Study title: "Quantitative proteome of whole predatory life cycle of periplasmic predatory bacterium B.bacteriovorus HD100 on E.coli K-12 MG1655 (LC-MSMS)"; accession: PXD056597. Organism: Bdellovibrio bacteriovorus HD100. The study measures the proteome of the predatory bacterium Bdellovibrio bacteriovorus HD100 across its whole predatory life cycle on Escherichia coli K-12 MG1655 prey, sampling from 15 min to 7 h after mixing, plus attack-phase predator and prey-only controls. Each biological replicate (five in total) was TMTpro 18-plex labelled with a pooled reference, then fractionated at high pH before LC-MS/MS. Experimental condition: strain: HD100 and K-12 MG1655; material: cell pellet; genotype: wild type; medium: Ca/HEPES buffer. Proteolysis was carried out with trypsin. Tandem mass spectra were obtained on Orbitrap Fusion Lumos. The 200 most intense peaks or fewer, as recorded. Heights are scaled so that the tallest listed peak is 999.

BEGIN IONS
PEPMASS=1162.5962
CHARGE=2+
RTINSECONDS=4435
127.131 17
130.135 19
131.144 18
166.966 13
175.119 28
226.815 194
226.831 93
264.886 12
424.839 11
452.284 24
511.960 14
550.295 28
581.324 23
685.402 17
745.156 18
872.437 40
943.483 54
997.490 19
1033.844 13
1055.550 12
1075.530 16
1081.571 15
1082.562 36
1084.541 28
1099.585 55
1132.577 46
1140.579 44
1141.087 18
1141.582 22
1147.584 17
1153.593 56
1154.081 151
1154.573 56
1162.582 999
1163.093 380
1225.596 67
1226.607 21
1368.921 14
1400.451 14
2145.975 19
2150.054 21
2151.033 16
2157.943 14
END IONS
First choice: (tmtpro)-FEWTEIDRPSLGSPTER
Confidence in the match: good
Elemental formula: C97[13C]7H159N25[15N]2O33; Bond coverage: 6 of 16; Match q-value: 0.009; Protein match: Alginate export domain-containing protein (Bd3348, Q6MI29); Position in protein: 34-50; Taxon: Bdellovibrio bacteriovorus; Neutral mass: 2323.178 Da
Identified fragments: precursor-NH3++ 1154.081 | b7 1225.596 | precursor-NH3++ iso1 1154.573 | precursor-H2O++ 1153.593 | y10 1099.585 | y9 943.483 | y15++ 872.437 | y10-NH3 1082.562 | y1 175.119 | y10++ 550.295 | b1 452.284 | b2 581.324 | b16 2150.054 | b7 iso1 1226.607 | reporter ion 130.135 | b5 997.490 | reporter ion 131.144 | reporter ion 127.131 | b16++ 1075.530 | y10-H2O 1081.571